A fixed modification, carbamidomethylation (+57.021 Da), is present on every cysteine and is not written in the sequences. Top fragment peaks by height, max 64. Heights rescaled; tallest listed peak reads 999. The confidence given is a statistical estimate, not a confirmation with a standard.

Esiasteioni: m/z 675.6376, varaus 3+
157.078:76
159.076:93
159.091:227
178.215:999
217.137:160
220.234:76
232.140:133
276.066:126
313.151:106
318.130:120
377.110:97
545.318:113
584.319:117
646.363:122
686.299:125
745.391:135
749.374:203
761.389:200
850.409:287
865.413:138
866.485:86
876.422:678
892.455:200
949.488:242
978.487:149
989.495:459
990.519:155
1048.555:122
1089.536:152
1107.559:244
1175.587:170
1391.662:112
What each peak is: y2 = 232.14, y4 = 545.32, y5 = 646.36, y6 = 761.39, y7 = 876.42, y8 = 989.50, y9 = 1175.59, y11 = 1391.66, b2 = 159.08, internal CDT = 377.11, imm W = 159.09
Best candidate: SACDTVDTWLDDTAK(gg)GR [near certain]
Molecular formula: C82H129N25O33S
Precursor error: +0.2 ppm
Matched intensity: 37%
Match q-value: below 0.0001
From protein: Cytoplasmic dynein 1 heavy chain 1 (DYNC1H1, Q14204)
Species: Homo sapiens

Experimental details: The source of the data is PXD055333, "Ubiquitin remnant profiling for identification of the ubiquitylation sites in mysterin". Biological source: Homo sapiens. Sample details: strain: HEK293T; material: cells; genotype: mysterin wild type overexpression; extract: K-ε-GG ubiquitin remnant peptide enrichment. Digestion protease: trypsin. Instrument: Orbitrap Fusion Lumos, HCD.